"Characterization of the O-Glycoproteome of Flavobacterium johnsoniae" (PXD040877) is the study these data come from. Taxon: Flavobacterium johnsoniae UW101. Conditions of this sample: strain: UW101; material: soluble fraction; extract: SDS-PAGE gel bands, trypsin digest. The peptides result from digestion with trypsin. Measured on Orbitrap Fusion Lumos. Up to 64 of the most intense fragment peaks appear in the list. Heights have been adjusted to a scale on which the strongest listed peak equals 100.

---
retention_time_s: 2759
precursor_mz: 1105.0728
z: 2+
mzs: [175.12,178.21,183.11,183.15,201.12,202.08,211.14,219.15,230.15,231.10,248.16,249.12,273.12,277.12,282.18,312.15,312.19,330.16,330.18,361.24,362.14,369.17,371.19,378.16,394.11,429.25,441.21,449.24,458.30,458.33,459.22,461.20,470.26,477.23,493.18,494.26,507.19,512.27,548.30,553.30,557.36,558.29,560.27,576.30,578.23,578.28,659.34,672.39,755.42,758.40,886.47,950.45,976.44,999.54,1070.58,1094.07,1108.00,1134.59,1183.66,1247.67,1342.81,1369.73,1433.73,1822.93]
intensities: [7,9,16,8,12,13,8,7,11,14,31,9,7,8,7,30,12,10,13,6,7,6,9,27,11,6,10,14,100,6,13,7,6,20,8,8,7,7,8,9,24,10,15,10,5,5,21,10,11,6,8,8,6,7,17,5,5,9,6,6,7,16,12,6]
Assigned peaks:
248.16  y2 +TK
361.24  y3 +I
458.30  y4 +P
557.36  y5 +V
672.39  y6 +D
1134.59  y10
1247.67  y11 +I
1433.73  y13 +GE
201.12  b2 +VT
330.16  b3 +E
477.23  b4 +F
576.30  b5 +V
230.15  y2-H2O
886.47  y8-CH4SO
1070.58  y10-CH4SO
1369.73  y13-CH4SO
183.11  b2-H2O
312.15  b3-H2O
459.22  b4-H2O
558.29  b5-H2O
659.34  b6-H2O
758.40  b7-H2O
449.24  a4
548.30  a5
183.15  internal-PI-CO
211.14  internal-PI
231.10  internal-TE
249.12  internal-EF-CO
277.12  internal-EF
312.19  internal-PIT
371.19  internal-GEIA
378.16  internal-TEF
394.11  internal-M(ox)MD
493.18  internal-M(ox)MDV
507.19  internal-IM(ox)MD
Proposed peptide: VTEFVTVGEIAIM(ox)MDVPITK
Conf.: possible, 50%
Alternative assignments: VTEFVTVGEIAIMM(ox)DVPITK - possible, 50%
Organism: Flavobacterium johnsoniae; Neutral mass: 2208.131 Da